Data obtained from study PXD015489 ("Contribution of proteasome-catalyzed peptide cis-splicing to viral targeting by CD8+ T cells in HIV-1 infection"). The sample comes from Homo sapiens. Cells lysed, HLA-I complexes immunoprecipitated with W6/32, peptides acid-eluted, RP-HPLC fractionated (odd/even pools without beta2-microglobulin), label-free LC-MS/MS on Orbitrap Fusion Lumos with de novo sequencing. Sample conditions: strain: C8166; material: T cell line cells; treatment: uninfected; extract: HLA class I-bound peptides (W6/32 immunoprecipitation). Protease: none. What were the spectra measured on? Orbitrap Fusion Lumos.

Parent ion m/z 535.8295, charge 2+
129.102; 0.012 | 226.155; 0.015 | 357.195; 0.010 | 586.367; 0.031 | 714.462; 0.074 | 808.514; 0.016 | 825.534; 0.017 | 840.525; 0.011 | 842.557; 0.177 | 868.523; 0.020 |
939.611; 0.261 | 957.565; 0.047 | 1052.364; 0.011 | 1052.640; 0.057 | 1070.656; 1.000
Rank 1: MPKKNRIAI
Conf.: 95%
Mods: none; Calculated mass: 1069.6430 Da; Error: +1.3 ppm; Backbone bonds with an ion: 5 of 8; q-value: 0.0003; Neutral mass: 1069.644 Da
Fragment ions:
b(3) 357.195
y(5) 586.367
y(6) 714.462
y(7)-NH3 825.534
a(7) 840.525
y(7) 842.557
b(7) 868.523
y(8) 939.611
p 1070.656